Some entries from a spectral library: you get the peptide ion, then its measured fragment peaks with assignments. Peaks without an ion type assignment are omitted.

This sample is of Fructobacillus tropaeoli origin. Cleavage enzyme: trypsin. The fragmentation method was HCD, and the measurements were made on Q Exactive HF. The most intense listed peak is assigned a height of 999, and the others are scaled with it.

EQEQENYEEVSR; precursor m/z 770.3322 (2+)
84.04 → 298 = imm. E-H2O
101.07 → 113 = imm. Q
102.06 → 379 = a1
136.08 → 40 = imm. Y
175.12 → 183 = y1
230.11 → 46 = a2
240.10 → 999 = b2-H2O
241.08 → 219 = b2-NH3
244.09 → 30 = int(EN)
258.11 → 466 = b2
262.15 → 441 = y2
361.22 → 230 = y3
368.16 → 32 = int(QEQ-H2O)
369.14 → 274 = b3-H2O
386.17 → 128 = int(QEQ)
387.15 → 82 = b3
490.26 → 240 = y4
497.20 → 37 = b4-H2O
619.30 → 208 = y5
626.24 → 32 = b5-H2O
782.37 → 73 = y6
Posterior probability: 0.99